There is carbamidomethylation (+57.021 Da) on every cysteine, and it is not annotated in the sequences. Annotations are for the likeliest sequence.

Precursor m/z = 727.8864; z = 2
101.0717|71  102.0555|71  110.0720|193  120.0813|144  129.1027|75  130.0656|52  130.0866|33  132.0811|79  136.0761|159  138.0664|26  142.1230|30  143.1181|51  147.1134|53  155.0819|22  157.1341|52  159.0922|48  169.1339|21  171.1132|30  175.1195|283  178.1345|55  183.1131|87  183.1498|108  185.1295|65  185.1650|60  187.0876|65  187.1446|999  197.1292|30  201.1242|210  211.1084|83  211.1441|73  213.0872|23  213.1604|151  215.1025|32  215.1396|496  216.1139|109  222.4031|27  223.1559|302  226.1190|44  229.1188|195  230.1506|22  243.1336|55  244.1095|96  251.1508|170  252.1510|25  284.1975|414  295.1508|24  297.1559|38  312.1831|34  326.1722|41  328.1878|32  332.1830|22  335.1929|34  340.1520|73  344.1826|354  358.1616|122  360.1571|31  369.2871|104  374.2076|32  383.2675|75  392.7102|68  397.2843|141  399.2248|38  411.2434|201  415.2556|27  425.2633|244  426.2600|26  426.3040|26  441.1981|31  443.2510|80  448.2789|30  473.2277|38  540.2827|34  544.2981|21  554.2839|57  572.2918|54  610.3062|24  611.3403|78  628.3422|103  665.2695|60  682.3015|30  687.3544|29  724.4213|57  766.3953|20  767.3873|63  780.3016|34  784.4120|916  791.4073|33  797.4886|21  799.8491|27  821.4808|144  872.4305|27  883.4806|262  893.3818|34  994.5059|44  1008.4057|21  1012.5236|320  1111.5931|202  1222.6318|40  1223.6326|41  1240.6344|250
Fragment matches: 102.0555 [E immonium] | 110.0720 [H immonium] | 120.0813 [F immonium] | 175.1195 [y1] | 187.1446 [a2] | 197.1292 [b2-H2O] | 201.1242 [int. EV-CO] | 211.1084 [int. EV-H2O] | 215.1396 [b2] | 223.1559 [int. LH-CO] | 229.1188 [int. EV] | 243.1336 [int. IE] | 251.1508 [int. LH] | 295.1508 [y2-NH3] | 326.1722 [b3-H2O] | 328.1878 [int. VEV] | 340.1520 [int. EVE-H2O] | 344.1826 [b3] | 358.1616 [int. EVE] | 360.1571 [int. PFD] | 392.7102 [y6^2] | 415.2556 [a4] | 425.2633 [y3] | 443.2510 [b4] | 544.2981 [a5] | 554.2839 [b5-H2O] | 572.2918 [b5] | 687.3544 [y5] | 766.3953 [y6-H2O] | 767.3873 [y6-NH3] | 784.4120 [y6] | 883.4806 [y7] | 994.5059 [y8-H2O] | 1012.5236 [y8] | 1111.5931 [y9] | 1222.6318 [y10-H2O] | 1223.6326 [y10-H2O 13C] | 1240.6344 [y10]
Suggested sequence: TIEVEVPFDLHR
Match confidence: 99%
Modifications: none | Molecular formula: C66H103N17O20 | Calculated monoisotopic mass: 1453.7565 Da | Backbone bonds with an ion: 8 of 11 | From protein: Vigilin (HDLBP, Q00341) | Location: 974-985 | Neutral mass: 1453.758 Da

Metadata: The sample was obtained from Homo sapiens. Recorded for this sample: material: liver tissue; method: LC-MS/MS, Q Exactive HF. The method of fragmentation was HCD.